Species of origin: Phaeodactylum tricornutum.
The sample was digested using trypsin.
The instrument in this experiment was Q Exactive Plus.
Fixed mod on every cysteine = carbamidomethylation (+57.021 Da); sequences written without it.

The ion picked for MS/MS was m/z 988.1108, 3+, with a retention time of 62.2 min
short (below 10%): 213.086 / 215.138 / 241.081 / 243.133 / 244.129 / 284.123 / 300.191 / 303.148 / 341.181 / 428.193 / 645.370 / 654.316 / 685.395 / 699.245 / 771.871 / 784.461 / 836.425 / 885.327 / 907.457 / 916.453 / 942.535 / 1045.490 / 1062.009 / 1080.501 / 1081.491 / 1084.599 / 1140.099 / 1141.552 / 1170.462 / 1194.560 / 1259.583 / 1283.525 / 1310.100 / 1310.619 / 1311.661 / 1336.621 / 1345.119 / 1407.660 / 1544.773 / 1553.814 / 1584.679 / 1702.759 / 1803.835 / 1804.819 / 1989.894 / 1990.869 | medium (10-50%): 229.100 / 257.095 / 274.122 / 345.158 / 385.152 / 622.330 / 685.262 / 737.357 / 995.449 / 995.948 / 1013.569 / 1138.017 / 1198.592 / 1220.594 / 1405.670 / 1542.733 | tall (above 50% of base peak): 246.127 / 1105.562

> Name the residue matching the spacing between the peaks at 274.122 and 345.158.
Difference 71.036, in line with alanine (A) (residue mass 71.037).

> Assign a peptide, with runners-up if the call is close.
CLATELDAVWTCHGQDPTAVDYNAVR, probability 90%

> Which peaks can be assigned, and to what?
  246.127 a(2)
  1105.562 y(10)
  274.122 b(2)
  345.158 b(3)
  622.330 y(5)
  1405.670 y(13)
  995.948 y(17)²⁺ isotope
  995.449 y(17)²⁺
  737.357 y(6)
  1220.594 y(11)
  1542.733 y(14)
  1138.017 y(20)²⁺
  1080.501 y(19)²⁺
  1345.119 y(24)²⁺
  836.425 y(7)
  1194.560 y(21)²⁺
  215.138 internal EL-CO
  1702.759 y(15)
  907.457 y(8)
  771.871 y(14)²⁺
  1336.621 y(24)-NH3²⁺
  243.133 internal EL
  1989.894 y(17)
  213.086 internal DP
  428.193 b(4)-H2O